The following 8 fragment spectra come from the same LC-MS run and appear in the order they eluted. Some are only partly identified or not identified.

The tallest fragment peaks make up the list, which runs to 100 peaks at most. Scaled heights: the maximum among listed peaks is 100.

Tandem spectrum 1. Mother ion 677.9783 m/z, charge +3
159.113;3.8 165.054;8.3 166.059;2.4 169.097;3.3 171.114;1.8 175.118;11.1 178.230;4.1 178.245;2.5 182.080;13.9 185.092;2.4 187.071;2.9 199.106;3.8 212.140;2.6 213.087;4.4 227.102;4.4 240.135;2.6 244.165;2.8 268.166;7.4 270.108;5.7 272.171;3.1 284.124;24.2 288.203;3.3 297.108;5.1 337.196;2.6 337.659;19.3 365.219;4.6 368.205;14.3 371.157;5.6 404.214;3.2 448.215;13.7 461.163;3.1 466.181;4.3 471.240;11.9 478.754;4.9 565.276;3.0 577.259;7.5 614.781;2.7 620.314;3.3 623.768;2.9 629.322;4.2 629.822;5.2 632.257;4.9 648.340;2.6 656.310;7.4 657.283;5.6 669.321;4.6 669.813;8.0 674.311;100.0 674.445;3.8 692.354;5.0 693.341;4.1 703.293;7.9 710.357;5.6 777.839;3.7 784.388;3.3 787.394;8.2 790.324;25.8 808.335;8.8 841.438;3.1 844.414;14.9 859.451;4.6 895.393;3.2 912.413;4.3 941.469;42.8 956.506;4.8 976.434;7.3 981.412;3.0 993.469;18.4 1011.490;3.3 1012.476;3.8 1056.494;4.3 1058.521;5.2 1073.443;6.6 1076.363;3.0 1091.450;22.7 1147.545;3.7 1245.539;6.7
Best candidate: ARAS[+79.9663]PSASPADPGLPEGSER, probability 99%
Theoretical neutral mass: 2030.9059 Da | Source protein: Regulator of G-protein signaling 20 (Rgs20, Q9QZB1) | Position in protein: 10-29 | Species: Mus musculus
Peaks accounted for: 169.097 = int PA | 171.114 = int GL | 175.118 = y1 | 185.092 = int PS | 187.071 = int AD | 199.106 = int PE-CO | 213.087 = int DP | 227.102 = int PE | 268.166 = int PGL | 270.108 = int DPG | 284.124 = int PAD | 337.659 = y6^2 | 365.219 = int PGLP | 368.205 = b4-H3PO4 | 371.157 = int SPAD | 404.214 = b9-H3PO4^2 | 448.215 = y4 | 466.181 = b4 | 471.240 = y9^2 | 577.259 = y5 | 632.257 = b6-H2O | 656.310 = y13^2 | 657.283 = y6-NH3 | 674.311 = y6 | 703.293 = b7-H2O | 710.357 = b8-H3PO4 | 787.394 = y7 | 790.324 = b8-H2O | 808.335 = b8 | 844.414 = y8 | 941.469 = y9 | 976.434 = b10 | 993.469 = b11-H3PO4 | 1056.494 = y10 | 1073.443 = b11-H2O | 1091.450 = b11 | 1147.545 = b13-H3PO4 | 1245.539 = b13

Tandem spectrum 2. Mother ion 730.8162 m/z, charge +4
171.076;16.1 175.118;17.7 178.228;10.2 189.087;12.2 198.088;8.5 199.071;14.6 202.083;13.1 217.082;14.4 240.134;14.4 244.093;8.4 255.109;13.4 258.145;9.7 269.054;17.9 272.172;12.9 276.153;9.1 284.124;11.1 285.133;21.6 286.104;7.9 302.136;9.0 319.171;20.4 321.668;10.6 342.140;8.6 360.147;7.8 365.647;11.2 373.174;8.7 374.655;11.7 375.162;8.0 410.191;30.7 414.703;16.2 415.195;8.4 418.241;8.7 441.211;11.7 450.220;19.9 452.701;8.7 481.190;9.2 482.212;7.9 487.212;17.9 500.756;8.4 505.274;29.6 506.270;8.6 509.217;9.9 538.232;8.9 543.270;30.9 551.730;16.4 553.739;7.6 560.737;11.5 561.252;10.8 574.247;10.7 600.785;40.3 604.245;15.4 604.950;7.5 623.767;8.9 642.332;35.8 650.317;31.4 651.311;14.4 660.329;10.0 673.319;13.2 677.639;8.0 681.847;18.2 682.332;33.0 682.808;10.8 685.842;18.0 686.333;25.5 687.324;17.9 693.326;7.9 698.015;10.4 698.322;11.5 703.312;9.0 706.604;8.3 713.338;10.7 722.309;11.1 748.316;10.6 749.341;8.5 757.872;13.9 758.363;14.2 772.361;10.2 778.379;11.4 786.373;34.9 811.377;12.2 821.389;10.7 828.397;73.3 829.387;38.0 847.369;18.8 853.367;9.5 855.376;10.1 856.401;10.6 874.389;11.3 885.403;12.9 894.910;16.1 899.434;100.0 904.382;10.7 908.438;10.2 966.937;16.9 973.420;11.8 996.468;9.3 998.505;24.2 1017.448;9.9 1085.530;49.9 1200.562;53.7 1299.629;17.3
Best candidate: TS[+79.9663]PADHGGSVGSESGGSAVDSVAGEHSVSGR, probability 35%; TSPADHGGS[+79.9663]VGSESGGSAVDSVAGEHSVSGR, probability 30%; TSPADHGGSVGSES[+79.9663]GGSAVDSVAGEHSVSGR, probability 20%; TSPADHGGSVGS[+79.9663]ESGGSAVDSVAGEHSVSGR, probability 15%
Source protein: E3 ubiquitin-protein ligase UBR4 (Ubr4, A2AN08) | Position in protein: 2881-2911 | Species: Mus musculus
Peaks accounted for under the best match: 171.076 = b2-H3PO4 | 175.118 = y1 | 189.087 = int SE-CO | 199.071 = int SE-H2O | 202.083 = int GGS | 217.082 = int SE | 240.134 = int SAV-H2O | 258.145 = int SAV | 269.054 = b2 | 284.124 = int PAD | 302.136 = int VDS | 319.171 = y3 | 321.668 = y6^2 | 373.174 = int VGSE | 414.703 = y8^2 | 418.241 = y4 | 441.211 = y9-H2O^2 | 450.220 = y9^2 | 505.274 = y5 | 543.270 = y11^2 | 600.785 = y12^2 | 642.332 = y6 | 650.317 = y13^2 | 685.842 = y14^2 | 749.341 = y16-NH3^2 | 757.872 = y16^2 | 786.373 = y17^2 | 811.377 = y8-NH3 | 828.397 = y8 | 885.403 = y19-H2O^2 | 899.434 = y9 | 998.505 = y10 | 1085.530 = y11 | 1200.562 = y12 | 1299.629 = y13

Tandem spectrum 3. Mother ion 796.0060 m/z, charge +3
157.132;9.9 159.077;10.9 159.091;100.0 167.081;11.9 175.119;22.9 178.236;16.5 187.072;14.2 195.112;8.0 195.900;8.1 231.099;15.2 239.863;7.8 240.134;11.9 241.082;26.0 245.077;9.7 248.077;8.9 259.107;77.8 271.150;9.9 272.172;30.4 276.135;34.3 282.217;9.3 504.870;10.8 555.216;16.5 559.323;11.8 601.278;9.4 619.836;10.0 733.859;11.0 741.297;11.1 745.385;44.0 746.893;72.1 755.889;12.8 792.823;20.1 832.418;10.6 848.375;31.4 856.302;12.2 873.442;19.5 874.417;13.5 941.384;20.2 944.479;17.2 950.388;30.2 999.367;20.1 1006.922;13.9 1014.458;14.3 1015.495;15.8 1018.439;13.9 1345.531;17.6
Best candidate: RNS[+79.9663]TMGEQEEEAAQGESSLPR, probability 60%; RNST[+79.9663]MGEQEEEAAQGESSLPR, probability 30%
Source protein: Pecanex-like protein 3 (Pcnx3, Q8VI59) | Position in protein: 94-114 | Species: Mus musculus
Peaks accounted for under the best match: 175.119 = y1 | 271.150 = b2 | 272.172 = y2 | 559.323 = y5 | 745.385 = y7 | 856.302 = b7 | 873.442 = y8 | 944.479 = y9

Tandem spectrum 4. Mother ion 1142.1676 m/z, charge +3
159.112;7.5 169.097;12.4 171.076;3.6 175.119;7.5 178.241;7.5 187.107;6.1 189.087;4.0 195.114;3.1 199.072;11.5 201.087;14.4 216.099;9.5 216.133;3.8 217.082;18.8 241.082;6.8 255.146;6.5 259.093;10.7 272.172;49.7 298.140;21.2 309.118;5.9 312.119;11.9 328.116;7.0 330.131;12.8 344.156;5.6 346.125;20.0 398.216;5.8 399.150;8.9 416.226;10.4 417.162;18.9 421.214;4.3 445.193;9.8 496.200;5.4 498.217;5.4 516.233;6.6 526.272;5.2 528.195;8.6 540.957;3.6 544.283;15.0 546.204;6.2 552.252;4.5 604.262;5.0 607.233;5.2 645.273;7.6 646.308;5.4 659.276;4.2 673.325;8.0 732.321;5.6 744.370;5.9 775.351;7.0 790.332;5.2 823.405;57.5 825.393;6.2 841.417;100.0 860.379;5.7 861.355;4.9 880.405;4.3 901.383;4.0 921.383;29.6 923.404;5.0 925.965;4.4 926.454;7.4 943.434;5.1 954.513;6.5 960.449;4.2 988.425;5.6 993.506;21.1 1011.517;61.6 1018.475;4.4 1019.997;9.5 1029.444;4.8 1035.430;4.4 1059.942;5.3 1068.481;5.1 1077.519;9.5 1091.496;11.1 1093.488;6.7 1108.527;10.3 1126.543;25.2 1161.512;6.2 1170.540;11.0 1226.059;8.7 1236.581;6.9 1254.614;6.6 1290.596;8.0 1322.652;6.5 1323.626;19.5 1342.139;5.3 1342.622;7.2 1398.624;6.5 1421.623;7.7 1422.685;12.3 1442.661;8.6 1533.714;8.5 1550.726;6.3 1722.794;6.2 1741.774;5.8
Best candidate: VSEEAESQQWDTSKGDQVS[+79.9663]QNGLPAEQGSPR, probability 70%; VSEEAESQQWDTS[+79.9663]KGDQVSQNGLPAEQGSPR, probability 15%; VSEEAESQQWDT[+79.9663]SKGDQVSQNGLPAEQGSPR, probability 10%
Source protein: Spectrin beta chain, non-erythrocytic 1 (Sptbn1, Q62261) | Position in protein: 2109-2139 | Species: Mus musculus
Peaks accounted for under the best match: 159.112 = a2 | 169.097 = b2-H2O | 171.076 = int TS-H2O | 175.119 = y1 | 187.107 = b2 | 189.087 = int TS | 199.072 = int SE-H2O | 201.087 = int EA | 216.099 = int SQ | 216.133 = int SK | 217.082 = int SE | 241.082 = int EE-H2O | 255.146 = y2-NH3 | 259.093 = int EE | 272.172 = y2 | 298.140 = b3-H2O | 312.119 = int EEA-H2O | 328.116 = int SEE-H2O | 330.131 = int EEA | 344.156 = int SQQ | 346.125 = int SEE | 398.216 = y4-H2O | 416.226 = y4 | 417.162 = int SEEA | 421.214 = y8^2 | 445.193 = b4 | 498.217 = b5-H2O | 516.233 = b5 | 526.272 = y5-H2O | 544.283 = y5 | 645.273 = b6 | 673.325 = y6 | 744.370 = y7 | 823.405 = y8-H2O | 841.417 = y8 | 954.513 = y9 | 988.425 = b9 | 993.506 = y10-H2O | 1011.517 = y10 | 1068.481 = y20^2 | 1108.527 = y11-NH3 | 1236.581 = y12-NH3 | 1322.652 = y13-H3PO4

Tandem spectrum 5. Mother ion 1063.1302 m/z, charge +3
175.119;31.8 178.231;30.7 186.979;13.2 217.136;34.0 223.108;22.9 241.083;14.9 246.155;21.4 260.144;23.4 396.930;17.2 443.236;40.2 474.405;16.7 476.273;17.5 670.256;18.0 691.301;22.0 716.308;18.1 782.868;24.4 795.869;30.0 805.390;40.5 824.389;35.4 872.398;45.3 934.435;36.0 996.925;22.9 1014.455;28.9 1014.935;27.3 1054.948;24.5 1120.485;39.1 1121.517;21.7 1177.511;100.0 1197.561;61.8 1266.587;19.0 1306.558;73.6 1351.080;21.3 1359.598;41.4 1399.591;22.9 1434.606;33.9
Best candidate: LMKPPSPEHQS[+79.9663]PDTQQEGGEEEEAMVAR, probability 45%; LMKPPS[+79.9663]PEHQSPDTQQEGGEEEEAMVAR, probability 40%
Source protein: ATPase MORC2A (Morc2a, Q69ZX6) | Position in protein: 849-876 | Species: Mus musculus
Peaks accounted for under the best match: 175.119 = y1 | 217.136 = a2 | 246.155 = y2 | 260.144 = int MK | 476.273 = y4 | 805.390 = y7 | 934.435 = y8 | 996.925 = b17-H2O^2 | 1120.485 = y10 | 1177.511 = y11 | 1306.558 = y12 | 1399.591 = y25-NH3^2 | 1434.606 = y13

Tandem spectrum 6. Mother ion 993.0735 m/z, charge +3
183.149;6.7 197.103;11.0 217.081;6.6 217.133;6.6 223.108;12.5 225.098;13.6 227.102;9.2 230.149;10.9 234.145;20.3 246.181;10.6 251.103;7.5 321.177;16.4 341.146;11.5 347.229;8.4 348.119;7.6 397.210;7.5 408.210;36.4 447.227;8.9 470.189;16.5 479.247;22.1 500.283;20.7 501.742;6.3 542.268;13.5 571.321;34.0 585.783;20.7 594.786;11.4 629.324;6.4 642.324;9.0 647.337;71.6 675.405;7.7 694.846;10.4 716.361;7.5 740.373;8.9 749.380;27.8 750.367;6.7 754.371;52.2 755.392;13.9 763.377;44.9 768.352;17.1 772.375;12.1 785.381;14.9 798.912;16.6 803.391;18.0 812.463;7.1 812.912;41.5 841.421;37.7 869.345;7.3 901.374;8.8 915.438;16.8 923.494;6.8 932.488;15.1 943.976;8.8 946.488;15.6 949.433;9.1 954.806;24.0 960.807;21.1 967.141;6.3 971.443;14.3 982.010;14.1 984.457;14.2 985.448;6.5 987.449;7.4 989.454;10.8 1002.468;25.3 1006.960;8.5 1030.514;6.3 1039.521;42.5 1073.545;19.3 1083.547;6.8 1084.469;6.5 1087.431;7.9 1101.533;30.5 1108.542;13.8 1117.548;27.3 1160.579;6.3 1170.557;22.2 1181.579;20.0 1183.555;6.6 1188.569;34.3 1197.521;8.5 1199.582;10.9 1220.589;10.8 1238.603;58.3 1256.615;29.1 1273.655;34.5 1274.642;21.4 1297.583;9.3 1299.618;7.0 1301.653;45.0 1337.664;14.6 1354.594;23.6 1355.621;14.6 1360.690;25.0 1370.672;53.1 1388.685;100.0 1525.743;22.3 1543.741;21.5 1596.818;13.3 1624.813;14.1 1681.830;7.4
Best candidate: YSDTTDS[+79.9663]DPENEPFDEDQHSQITKV, probability 35%; YSDT[+79.9663]TDSDPENEPFDEDQHSQITKV, probability 25%; YSDTT[+79.9663]DSDPENEPFDEDQHSQITKV, probability 20%
Source protein: Phosphatidylinositol 3,4,5-trisphosphate 3-phosphatase and dual-specificity protein phosphatase PTEN (Pten, O08586) | Position in protein: 379-403 | Species: Mus musculus
Peaks accounted for under the best match: 223.108 = a2 | 246.181 = y2 | 251.103 = b2 | 347.229 = y3 | 348.119 = b3-H2O | 675.405 = y6 | 772.375 = y13^2 | 812.463 = y7 | 923.494 = y8-NH3 | 949.433 = y16-H2O^2 | 1006.960 = y17^2 | 1299.618 = y11 | 1543.741 = y13

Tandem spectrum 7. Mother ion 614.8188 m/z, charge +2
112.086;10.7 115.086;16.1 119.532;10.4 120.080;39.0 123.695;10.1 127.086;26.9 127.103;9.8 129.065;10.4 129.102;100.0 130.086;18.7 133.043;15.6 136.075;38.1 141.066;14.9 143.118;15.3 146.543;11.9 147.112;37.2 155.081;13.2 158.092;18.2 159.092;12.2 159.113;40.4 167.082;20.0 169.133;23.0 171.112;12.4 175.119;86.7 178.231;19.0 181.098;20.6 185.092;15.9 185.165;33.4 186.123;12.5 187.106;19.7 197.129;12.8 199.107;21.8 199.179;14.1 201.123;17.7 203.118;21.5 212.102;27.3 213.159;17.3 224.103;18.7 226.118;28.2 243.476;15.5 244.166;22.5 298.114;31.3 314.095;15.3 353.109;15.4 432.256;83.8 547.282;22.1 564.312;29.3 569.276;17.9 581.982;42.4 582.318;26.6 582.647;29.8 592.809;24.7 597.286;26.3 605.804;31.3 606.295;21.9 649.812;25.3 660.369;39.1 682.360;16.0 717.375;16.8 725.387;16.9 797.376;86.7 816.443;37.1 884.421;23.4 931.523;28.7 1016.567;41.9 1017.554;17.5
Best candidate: RAEPDLDEKR, probability 90%
Theoretical neutral mass: 1227.6208 Da | Source protein: Heparan-alpha-glucosaminide N-acetyltransferase (Hgsnat, Q3UDW8) | Position in protein: 59-68 | Species: Mus musculus
Peaks accounted for: 112.086 = immonium R-NH3 | 158.092 = y1-NH3 | 175.119 = y1 | 432.256 = y3 | 547.282 = y4 | 569.276 = b5 | 605.804 = prec-H2O^2 | 606.295 = prec-NH3^2 | 660.369 = y5 | 682.360 = b6 | 797.376 = b7

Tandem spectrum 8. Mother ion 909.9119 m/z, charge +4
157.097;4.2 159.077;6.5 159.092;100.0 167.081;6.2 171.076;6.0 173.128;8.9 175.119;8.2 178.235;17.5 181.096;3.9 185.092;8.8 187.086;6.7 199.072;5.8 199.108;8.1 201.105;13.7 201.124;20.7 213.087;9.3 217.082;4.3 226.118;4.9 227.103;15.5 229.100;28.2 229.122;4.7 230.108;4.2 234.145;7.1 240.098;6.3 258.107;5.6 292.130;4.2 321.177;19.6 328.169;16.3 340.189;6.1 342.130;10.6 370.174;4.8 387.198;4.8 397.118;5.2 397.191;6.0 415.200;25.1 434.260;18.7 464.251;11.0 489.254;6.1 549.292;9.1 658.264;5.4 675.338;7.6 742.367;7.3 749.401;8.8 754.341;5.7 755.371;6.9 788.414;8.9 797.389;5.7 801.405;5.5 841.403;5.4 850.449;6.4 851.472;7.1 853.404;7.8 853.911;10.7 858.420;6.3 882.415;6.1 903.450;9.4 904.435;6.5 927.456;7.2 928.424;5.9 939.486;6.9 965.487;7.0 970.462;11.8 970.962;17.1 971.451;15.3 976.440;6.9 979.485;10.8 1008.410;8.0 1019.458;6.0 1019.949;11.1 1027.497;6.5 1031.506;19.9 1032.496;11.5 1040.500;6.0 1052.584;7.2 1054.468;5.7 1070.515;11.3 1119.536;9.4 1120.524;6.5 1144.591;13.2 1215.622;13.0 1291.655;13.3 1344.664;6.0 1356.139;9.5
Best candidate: DLWPMVSPEDTQSLSFSEES[+79.9663]PSKETSLDISSK, probability 55%; DLWPMVSPEDTQSLSFS[+79.9663]EESPSKETSLDISSK, probability 25%; DLWPMVSPEDTQSLS[+79.9663]FSEESPSKETSLDISSK, probability 5%
Source protein: Microtubule-associated protein 1A (Map1a, Q9QYR6) | Position in protein: 1171-1202 | Species: Mus musculus
Peaks accounted for under the best match: 159.092 = immonium W | 201.124 = a2 | 229.122 = b2 | 234.145 = y2 | 321.177 = y3 | 328.169 = int PMV | 342.130 = int PED | 387.198 = a3 | 397.191 = b3-H2O | 415.200 = b3 | 434.260 = y4 | 549.292 = y5 | 658.264 = int PEDTQS | 742.367 = b6 | 749.401 = y7 | 850.449 = y8 | 853.404 = y16-H3PO4^2 | 853.911 = y16-H3PO4^2 13C | 970.462 = y18-H3PO4^2 | 970.962 = y18-H3PO4^2 13C | 979.485 = y9 | 1019.458 = y18^2 | 1070.515 = y20-H3PO4^2 | 1291.655 = y12

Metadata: The specimen is from Mus musculus. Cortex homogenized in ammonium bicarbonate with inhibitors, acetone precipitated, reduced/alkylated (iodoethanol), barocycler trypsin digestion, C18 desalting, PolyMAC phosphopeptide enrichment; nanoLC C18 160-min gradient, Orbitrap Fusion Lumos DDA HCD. Sample conditions: strain: C57; material: sensorimotor cortex homogenate; treatment: monomeric alpha-synuclein (control); time: 3 months post-injection; extract: phosphopeptide enrichment (PolyMAC). The peptides result from digestion with trypsin. Spectra from Orbitrap Fusion Lumos, fragmentation method HCD.